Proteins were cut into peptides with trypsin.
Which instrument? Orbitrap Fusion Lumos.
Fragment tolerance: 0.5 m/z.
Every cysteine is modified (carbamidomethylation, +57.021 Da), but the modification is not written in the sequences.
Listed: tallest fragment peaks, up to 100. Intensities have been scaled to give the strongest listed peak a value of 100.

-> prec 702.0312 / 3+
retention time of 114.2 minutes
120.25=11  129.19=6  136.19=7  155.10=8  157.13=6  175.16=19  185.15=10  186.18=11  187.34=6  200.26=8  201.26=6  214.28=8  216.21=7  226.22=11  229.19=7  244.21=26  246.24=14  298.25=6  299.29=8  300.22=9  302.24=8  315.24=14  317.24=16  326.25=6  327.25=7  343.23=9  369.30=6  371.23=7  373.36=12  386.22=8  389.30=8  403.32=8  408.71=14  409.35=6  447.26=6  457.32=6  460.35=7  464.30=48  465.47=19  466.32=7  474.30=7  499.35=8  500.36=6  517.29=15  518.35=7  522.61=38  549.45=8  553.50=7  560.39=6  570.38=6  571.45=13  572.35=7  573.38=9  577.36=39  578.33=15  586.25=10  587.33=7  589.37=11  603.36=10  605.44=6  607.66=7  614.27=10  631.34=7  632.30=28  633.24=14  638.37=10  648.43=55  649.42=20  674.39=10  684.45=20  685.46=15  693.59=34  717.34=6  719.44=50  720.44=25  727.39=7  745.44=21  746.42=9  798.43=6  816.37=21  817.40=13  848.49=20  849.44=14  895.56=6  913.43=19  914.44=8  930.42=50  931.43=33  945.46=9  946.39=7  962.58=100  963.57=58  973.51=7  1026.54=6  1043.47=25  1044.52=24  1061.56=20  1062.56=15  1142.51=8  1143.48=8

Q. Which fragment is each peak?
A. {"120.25": "immonium F", "155.10": "b2", "157.13": "y1-H2O", "175.16": "y1", "229.19": "y2-NH3", "246.24": "y2", "299.29": "y3-H2O", "300.22": "y3-NH3", "302.24": "b3", "317.24": "y3", "371.23": "b4-H2O", "389.30": "b4", "447.26": "y4-NH3", "464.30": "y4", "465.47": "y4 iso1", "499.35": "b6-H2O", "517.29": "b6", "518.35": "b6 iso1", "522.61": "b11(2+)", "560.39": "y5-NH3", "577.36": "y5", "578.33": "y5 iso1", "614.27": "b7-H2O", "631.34": "y6-NH3", "632.30": "b7", "633.24": "b7 iso1", "648.43": "y6", "649.42": "y6 iso1", "684.45": "b14-H2O(2+)", "693.59": "b14(2+)", "717.34": "a8", "719.44": "y7", "720.44": "y7 iso1", "727.39": "b8-H2O", "745.44": "b8", "746.42": "b8 iso1", "798.43": "b9-H2O", "816.37": "b9", "817.40": "b9 iso1", "848.49": "y8", "849.44": "y8 iso1", "930.42": "b10", "931.43": "b10 iso1", "945.46": "y9-NH3", "946.39": "y9-NH3 iso1", "962.58": "y9", "963.57": "y9 iso1", "1026.54": "b11-NH3", "1043.47": "b11", "1061.56": "y10", "1062.56": "y10 iso1", "1142.51": "b12"}

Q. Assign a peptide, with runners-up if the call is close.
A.
#1 PGFSGADLANLVNEAALFAAR, 0.99

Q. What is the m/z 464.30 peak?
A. Assignment for m/z 464.30: y4, i.e. the last 4 residues (FAAR), charge 1+.